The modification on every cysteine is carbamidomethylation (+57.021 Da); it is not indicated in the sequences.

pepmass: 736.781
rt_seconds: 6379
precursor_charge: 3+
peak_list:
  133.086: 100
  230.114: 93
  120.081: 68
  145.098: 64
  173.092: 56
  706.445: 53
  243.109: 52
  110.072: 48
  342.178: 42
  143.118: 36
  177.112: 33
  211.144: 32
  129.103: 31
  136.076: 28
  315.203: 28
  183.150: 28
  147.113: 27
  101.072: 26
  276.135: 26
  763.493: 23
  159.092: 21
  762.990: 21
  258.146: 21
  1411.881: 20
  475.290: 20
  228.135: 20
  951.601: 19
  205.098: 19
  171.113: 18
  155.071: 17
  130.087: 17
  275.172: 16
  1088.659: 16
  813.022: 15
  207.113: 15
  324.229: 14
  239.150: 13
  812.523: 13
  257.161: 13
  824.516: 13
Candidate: TAGLNQVLPLIHHLLLSLQK
Assignment confidence: 99%
Modified residues: none; Chemical formula: C102H174N28O26; Intensity explained: 69%; Bond coverage: 10 of 19; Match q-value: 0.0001; Protein: Zinc finger BED domain-containing protein 6 (ZBED6, P86452); Location: 706-725; Organism: Homo sapiens
Fragment ions: 230.11 [b3], 145.10 [a2], 173.09 [b2], 706.45 [y12^2+], 243.11 [NQ internal], 110.07 [imm(H)], 342.18 [NQV internal], 143.12 [GL-CO internal], 211.14 [LP internal], 129.10 [y1-H2O], 183.15 [LP-CO internal], 147.11 [y1], 101.07 [imm(Q)], 763.49 [y13^2+ M+1], 762.99 [y13^2+], 258.15 [y2-NH3], 1411.88 [y12], 475.29 [y4], 228.14 [LN internal], 951.60 [y8], 171.11 [GL internal], 130.09 [y1-NH3], 275.17 [y2], 1088.66 [y9], 813.02 [y14^2+ M+1], 324.23 [LPL internal], 812.52 [y14^2+], 257.16 [y2-H2O]

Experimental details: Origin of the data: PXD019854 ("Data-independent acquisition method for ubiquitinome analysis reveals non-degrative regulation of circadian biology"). organism=Homo sapiens. Sample details: strain: U2OS; material: cells; treatment: MG132 (proteasome inhibitor); dose: 10 µM; time: 4 h; medium: DMEM with 10% fetal bovine serum; extract: diGly (K-ε-GG) antibody enrichment; fraction: pool P1. The sample was digested using trypsin. MS instrument: Q Exactive | fragmentation: HCD.